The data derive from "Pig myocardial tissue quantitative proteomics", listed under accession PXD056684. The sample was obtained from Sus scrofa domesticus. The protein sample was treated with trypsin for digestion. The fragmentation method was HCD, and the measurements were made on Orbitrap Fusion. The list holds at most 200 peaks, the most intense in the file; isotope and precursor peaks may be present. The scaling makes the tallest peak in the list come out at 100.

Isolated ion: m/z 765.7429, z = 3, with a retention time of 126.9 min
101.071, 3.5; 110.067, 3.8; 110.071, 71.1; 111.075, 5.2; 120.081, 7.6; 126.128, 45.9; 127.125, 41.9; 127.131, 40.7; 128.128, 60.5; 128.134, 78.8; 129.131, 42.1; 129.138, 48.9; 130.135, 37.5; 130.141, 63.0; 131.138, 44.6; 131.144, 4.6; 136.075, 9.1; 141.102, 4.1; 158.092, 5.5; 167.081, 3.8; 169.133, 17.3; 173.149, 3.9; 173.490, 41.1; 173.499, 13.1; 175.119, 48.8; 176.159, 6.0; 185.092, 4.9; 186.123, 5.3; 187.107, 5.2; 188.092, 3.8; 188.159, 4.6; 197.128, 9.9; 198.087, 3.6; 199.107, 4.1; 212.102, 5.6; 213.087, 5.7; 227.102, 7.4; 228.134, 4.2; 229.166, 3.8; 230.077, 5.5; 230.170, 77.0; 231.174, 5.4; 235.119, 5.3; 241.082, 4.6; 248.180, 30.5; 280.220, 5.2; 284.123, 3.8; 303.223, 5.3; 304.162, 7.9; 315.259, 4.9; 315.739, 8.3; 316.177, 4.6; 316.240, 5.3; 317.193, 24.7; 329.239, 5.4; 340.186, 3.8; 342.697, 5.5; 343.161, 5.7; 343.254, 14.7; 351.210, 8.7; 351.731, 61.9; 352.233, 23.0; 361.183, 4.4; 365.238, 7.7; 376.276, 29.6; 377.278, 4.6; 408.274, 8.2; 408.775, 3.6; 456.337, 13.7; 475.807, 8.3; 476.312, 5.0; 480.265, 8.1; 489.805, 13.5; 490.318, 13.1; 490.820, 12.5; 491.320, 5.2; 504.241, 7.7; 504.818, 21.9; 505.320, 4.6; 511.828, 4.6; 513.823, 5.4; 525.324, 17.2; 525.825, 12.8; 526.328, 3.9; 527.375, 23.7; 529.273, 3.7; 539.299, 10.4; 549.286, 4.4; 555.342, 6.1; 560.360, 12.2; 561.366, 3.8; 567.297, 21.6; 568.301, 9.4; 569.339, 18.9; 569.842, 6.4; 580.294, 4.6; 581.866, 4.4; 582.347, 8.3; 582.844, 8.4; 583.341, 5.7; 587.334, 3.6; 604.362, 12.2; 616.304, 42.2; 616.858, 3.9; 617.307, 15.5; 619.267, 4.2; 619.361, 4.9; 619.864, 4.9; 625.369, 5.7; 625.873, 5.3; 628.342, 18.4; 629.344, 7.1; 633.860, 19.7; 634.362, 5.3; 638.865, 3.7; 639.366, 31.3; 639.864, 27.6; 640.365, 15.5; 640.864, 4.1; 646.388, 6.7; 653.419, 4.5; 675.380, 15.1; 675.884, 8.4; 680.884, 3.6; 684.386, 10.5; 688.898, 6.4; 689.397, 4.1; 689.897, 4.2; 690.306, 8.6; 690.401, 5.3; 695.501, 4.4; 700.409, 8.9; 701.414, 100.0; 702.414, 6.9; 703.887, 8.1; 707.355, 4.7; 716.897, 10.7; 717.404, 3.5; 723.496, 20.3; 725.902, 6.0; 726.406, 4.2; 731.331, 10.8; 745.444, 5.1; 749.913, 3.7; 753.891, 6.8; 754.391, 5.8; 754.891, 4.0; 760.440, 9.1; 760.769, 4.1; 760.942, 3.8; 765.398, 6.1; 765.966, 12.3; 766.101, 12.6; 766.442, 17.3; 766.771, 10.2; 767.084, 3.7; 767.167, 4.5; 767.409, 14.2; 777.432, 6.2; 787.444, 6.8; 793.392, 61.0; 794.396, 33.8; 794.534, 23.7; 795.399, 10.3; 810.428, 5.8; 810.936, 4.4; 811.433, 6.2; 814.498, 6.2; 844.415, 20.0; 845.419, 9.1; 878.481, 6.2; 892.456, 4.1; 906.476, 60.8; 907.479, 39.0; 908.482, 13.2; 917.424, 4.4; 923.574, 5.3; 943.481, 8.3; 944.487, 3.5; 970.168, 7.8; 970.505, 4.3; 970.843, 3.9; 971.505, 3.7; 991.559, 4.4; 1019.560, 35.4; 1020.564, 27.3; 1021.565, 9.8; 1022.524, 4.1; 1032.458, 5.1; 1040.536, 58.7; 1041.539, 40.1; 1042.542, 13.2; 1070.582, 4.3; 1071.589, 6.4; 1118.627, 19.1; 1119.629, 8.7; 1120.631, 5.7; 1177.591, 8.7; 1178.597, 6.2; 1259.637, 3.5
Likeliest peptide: (+229.16)-SYSPELIVHPVLDSPDAAR (near certain, 99%)
Chemical formula: C100[13C]4H164N25[15N]O32
Matched intensity: 52%
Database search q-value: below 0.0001
Neutral mass: 2294.207 Da
Order taken from the database: S1-Y2, P4-E5, P15-D16
Interpreted peaks:
- immonium H, 110.071
- immonium H M+1, 111.075
- tag reporter, 126.128
- tag reporter, 127.125
- tag reporter, 127.131
- tag reporter, 128.128
- tag reporter, 128.134
- tag reporter, 129.131
- tag reporter, 129.138
- tag reporter, 130.135
- tag reporter, 130.141
- tag reporter, 131.138
- tag reporter, 131.144
- immonium Y, 136.075
- y1-NH3, 158.092
- y1, 175.119
- cleaved tag, 230.170
- cleaved tag M+1, 231.174
- internal-PDA, 284.123
- y3, 317.193
- internal-PEL, 340.186
- b2, 480.265
- y5, 529.273
- a3, 539.299
- b3-H2O, 549.286
- b3, 567.297
- b3 M+1, 568.301
- y11-H2O++, 580.294
- y6, 616.304
- y6 M+1, 617.307
- b9++, 628.342
- internal-PELIVH, 689.397
- y7, 731.331
- a5, 765.398
- b5, 793.392
- b5 M+1, 794.396
- b5 M+2, 795.399
- y8, 844.415
- y8 M+1, 845.419
- a6, 878.481
- b6, 906.476
- b6 M+1, 907.479
- b6 M+2, 908.482
- y9, 943.481
- y9 M+1, 944.487
- a7, 991.559
- b7, 1019.560
- b7 M+1, 1020.564
- b7 M+2, 1021.565
- y10-H2O, 1022.524
- y10, 1040.536
- y10 M+1, 1041.539
- y10 M+2, 1042.542
- b8, 1118.627
- b8 M+1, 1119.629
- b8 M+2, 1120.631
- y11, 1177.591
- y11 M+1, 1178.597
- y12-NH3, 1259.637